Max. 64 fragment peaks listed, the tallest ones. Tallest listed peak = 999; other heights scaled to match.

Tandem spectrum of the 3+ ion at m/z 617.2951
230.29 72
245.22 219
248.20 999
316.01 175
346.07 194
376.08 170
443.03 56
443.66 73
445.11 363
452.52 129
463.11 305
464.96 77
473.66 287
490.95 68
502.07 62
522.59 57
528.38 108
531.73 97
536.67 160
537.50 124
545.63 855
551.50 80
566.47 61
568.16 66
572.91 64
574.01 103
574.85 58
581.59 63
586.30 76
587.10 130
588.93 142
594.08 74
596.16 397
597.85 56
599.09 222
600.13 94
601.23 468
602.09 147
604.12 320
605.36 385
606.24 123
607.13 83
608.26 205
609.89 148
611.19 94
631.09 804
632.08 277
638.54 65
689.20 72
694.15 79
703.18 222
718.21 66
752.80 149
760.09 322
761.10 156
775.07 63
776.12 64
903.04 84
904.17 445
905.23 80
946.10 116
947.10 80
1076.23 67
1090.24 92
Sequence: [TMT6plex]-M[Oxidation]NIN[Deamidated]GQWEGEVNGR (70%); or [TMT6plex]-M[Oxidation]N[Deamidated]INGQWEGEVNGR (15%); or [TMT6plex]-M[Oxidation]NINGQ[Deamidated]WEGEVNGR (15%)
The doubt is over which residue is modified.
Observed mass: 1848.863 Da
Fragment annotation for the first candidate:
b7²⁺ 545.63
y6 631.09
b8-H2O²⁺ 601.23
b6 904.17
y4 445.11
y7 760.09
b3 604.12
a2 463.11
y8²⁺ 473.66
y6+i 632.08
b10²⁺ 703.18
y3 346.07
y6²⁺ 316.01
b7-H2O²⁺ 536.67
y7+i 761.10
b11²⁺ 752.80
b3-NH3 587.10
y8 946.10
y5 574.01
precursor-H2O³⁺ 611.19
b7 1090.24
b6+i 905.23
y8+i 947.10
b10-H2O²⁺ 694.15
b2 490.95
b9²⁺ 638.54
b5 776.12

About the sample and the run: The sample under study is from Homo sapiens. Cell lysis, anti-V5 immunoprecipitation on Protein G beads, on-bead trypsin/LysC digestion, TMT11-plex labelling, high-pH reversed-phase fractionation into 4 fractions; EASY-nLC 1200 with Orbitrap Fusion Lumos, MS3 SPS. Sample conditions: strain: WM3918; material: melanoma cells; genotype: CRKL overexpression; extract: anti-V5 immunoprecipitation; multiplexed groups: V5-tagged CRKL bait (6 replicates) and untagged CRKL control (5 replicates). The proteins underwent trypsin digestion. MS2 spectra: CID, acquired on Orbitrap Fusion Lumos. MS2 resolution: low (0.5 m/z tolerance).